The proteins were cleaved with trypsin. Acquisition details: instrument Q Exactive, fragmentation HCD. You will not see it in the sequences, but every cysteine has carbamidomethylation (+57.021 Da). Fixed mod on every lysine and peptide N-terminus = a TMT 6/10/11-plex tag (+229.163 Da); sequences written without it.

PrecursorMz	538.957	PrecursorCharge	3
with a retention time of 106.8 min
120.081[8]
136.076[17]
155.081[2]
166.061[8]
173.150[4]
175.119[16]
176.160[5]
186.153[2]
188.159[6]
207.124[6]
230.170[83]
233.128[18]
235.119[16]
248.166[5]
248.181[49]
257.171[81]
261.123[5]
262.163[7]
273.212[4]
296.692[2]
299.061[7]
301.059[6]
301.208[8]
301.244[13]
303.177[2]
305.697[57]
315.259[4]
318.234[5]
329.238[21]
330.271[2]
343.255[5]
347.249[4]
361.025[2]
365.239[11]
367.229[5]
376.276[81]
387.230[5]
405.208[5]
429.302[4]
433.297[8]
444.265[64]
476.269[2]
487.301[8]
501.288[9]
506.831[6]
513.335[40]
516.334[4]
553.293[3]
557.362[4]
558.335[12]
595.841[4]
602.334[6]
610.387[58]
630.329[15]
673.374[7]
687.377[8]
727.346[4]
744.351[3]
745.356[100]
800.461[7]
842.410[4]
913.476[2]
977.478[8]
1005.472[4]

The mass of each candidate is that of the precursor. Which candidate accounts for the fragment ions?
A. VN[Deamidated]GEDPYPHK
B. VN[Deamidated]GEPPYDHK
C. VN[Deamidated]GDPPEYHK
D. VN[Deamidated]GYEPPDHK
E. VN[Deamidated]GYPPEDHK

Option A.

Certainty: confident, 99%
Marked peaks: b5 = 745.356 | cleaved tag = 230.170 | y1 = 376.276 | y2^2 = 257.171 | b2 = 444.265 | y3 = 610.387 | y3^2 = 305.697 | y2 = 513.335 | b1 = 329.238 | internal PY-28 = 233.128 | imm. Y = 136.076 | internal PH = 235.119 | b4 = 630.329 | a1 = 301.244 | b3 = 501.288 | a7 = 977.478 | internal PH-28 = 207.124 | a4 = 602.334 | y4^2 = 387.230 | internal PY = 261.123 | b6 = 842.410 | b7 = 1005.472 | b5-18 = 727.346